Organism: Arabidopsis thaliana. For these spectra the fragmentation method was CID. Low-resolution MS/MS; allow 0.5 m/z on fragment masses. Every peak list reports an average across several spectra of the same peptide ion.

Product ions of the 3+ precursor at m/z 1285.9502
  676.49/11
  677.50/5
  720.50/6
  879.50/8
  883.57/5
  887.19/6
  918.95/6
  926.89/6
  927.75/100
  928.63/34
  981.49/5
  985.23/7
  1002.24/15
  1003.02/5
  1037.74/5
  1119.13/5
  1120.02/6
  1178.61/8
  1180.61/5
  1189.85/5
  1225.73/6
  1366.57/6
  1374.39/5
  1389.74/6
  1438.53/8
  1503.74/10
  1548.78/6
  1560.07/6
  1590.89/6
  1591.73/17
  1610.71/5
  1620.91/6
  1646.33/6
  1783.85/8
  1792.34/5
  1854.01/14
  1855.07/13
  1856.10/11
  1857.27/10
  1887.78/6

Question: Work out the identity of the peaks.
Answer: 676.49 y3 +K[+144.1021]LK[+144.1021], 1037.74 y6 +VFD, 1225.73 y8 +ST, 1548.78 y10 +C[+57.0215]Y, 1854.01 y13 +PHA, 927.75 y13^2, 985.23 y14^2 +D, 1178.61 y16^2 +K[+144.1021]D, 1374.39 y19^2 +C[+57.0215]C[+57.0215]A, 1438.53 y20^2 +E, 1792.34 y26^2, 1887.78 b13, 1002.24 b14^2 +D, 1119.13 b16^2 +PH, 1590.89 b24^2, 677.50 y3 iso1, 1855.07 y13 iso1

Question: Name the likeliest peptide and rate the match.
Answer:
  [+144.1021]-EYEATLEEC[+57.0215]C[+57.0215]AK[+144.1021]DDPHAC[+57.0215]YSTVFDK[+144.1021]LK[+144.1021] | 0.99

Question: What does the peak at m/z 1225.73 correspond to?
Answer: The peak at m/z 1225.73 belongs to y8, i.e. the last 8 residues (STVFDKLK), charge 1+.

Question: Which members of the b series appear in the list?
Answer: b13, b14, b16 and b24.

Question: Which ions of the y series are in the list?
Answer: y3, y6, y8, y10, y13, y14, y16, y19, y20 and y26.